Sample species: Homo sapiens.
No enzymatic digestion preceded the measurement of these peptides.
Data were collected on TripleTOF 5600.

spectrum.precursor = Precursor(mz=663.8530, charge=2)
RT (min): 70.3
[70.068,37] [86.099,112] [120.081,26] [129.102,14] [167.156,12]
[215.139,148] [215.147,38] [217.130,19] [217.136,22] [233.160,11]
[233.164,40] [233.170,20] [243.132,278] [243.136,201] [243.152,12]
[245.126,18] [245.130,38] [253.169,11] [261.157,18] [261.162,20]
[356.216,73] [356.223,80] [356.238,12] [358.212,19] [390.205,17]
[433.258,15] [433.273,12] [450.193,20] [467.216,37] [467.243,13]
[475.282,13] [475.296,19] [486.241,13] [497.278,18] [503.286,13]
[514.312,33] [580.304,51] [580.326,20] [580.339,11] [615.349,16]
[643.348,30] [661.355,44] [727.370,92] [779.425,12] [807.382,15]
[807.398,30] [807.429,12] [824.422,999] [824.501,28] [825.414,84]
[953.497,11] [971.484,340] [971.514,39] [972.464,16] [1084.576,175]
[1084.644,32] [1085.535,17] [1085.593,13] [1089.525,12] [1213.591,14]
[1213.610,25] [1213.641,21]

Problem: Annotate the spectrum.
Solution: 120.081 is imm. F, 215.139 is a2, 217.130 is internal FP-CO, 233.164 is internal IF-CO, 243.132 is b2, 245.126 is internal FP, 261.157 is internal IF, 356.216 is b3, 358.212 is internal IFP, 450.193 is y3-NH3, 467.216 is y3, 486.241 is y7++, 503.286 is b4, 514.312 is internal PFLR, 580.304 is y4, 643.348 is internal PFLRE, 727.370 is y5, 807.398 is y6-NH3, 824.422 is y6, 953.497 is y7-H2O, 971.484 is y7, 1084.576 is y8, 1213.610 is y9

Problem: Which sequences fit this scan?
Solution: LEIFPFLREY [0.99]

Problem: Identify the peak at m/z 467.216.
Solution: The signal at m/z 467.216 is annotated y3: the last 3 residues (REY), charge 1+.

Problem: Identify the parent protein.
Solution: Transmembrane protein 185A (TMEM185A, Q8NFB2), residues 283 to 292 (other genes whose proteins hold it: 1).